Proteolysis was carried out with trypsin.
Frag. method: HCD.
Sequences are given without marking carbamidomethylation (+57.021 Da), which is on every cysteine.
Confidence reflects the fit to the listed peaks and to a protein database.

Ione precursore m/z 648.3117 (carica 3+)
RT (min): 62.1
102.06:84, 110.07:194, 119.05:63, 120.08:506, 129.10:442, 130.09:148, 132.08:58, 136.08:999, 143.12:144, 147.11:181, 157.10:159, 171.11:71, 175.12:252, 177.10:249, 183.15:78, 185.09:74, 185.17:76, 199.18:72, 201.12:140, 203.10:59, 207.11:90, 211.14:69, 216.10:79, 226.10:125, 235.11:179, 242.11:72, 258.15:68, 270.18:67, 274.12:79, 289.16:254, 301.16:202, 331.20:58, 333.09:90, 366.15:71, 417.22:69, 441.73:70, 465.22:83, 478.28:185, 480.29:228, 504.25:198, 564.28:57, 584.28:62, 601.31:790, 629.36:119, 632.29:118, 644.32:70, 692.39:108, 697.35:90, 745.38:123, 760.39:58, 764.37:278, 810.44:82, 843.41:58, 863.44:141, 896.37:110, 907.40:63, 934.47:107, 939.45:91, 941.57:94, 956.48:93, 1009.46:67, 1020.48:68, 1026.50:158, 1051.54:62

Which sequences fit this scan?
YAMVVCGDIAVYPSGNAR
Match confidence: high, 99%

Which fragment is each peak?
imm. Y	136.08
y1	175.12
a2	207.11
b2	235.11
internal PSG	242.11
y6^2+	301.16
internal CGD	333.09
b3	366.15
y4	417.22
b4	465.22
y5	504.25
b5	564.28
y6-NH3	584.28
y6	601.31
y7	764.37
y8	863.44
b8	896.37
y9	934.47
b9	1009.46

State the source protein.
Hydroxymethylglutaryl-CoA synthase, mitochondrial (HMGCS2, P54868), residues 189 to 206.

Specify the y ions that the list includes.
y1, y4, y5, y6, y7, y8 and y9.